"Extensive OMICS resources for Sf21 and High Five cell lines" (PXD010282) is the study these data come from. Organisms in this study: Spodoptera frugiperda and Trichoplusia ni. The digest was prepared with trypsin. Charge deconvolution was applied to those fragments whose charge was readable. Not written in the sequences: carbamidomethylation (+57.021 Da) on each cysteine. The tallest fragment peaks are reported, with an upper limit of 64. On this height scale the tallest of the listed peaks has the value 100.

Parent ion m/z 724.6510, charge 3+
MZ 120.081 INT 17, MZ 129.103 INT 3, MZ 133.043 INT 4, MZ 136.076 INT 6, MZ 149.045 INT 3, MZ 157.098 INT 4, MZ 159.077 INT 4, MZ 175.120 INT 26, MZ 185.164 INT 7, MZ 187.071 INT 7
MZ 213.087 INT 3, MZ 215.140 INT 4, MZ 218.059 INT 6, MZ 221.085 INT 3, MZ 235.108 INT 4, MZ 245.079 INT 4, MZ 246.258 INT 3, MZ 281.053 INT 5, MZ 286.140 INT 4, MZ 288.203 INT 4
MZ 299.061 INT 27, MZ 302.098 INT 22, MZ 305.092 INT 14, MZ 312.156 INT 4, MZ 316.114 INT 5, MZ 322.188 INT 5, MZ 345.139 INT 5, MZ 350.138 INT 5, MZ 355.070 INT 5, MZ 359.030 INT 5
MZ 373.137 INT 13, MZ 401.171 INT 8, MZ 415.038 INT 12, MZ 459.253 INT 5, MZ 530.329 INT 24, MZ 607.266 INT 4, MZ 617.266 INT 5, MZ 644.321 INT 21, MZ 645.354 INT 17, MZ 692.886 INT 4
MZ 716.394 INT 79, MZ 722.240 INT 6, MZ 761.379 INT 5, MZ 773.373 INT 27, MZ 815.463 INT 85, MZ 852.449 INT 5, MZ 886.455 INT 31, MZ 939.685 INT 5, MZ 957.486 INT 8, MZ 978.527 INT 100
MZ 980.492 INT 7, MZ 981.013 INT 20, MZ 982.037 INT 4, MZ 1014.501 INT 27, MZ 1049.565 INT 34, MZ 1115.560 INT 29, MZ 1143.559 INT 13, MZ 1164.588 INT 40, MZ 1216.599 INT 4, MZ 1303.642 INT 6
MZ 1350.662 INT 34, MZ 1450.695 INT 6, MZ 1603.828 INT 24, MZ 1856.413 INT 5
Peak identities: [(175.120, "y1 +R"), (322.188, "y2 +F"), (459.253, "y3 +H"), (644.321, "y5 +GQ"), (773.373, "y6 +E"), (886.455, "y7 +L"), (957.486, "y8 +A"), (1014.501, "y9 +G"), (1115.560, "y10 +T"), (1216.599, "y11 +T"), (1303.642, "y12 +S"), (1450.695, "y13 +F"), (761.379, "y14^2 +A"), (218.059, "b2 +CG"), (305.092, "b3 +S"), (722.240, "b6 +CWA"), (133.043, "a1"), (120.081, "immonium F")]
Rank 1: CGSCWAFSTTGALEGQHFR, 0.99
Molecular formula: C93H134N28O29S2; Monoisotopic mass: 2170.9313 Da; Error: -0.1 ppm; Explained intensity: 26%; Cleavages seen: 15 of 18; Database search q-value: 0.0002; Neutral mass: 2170.931 Da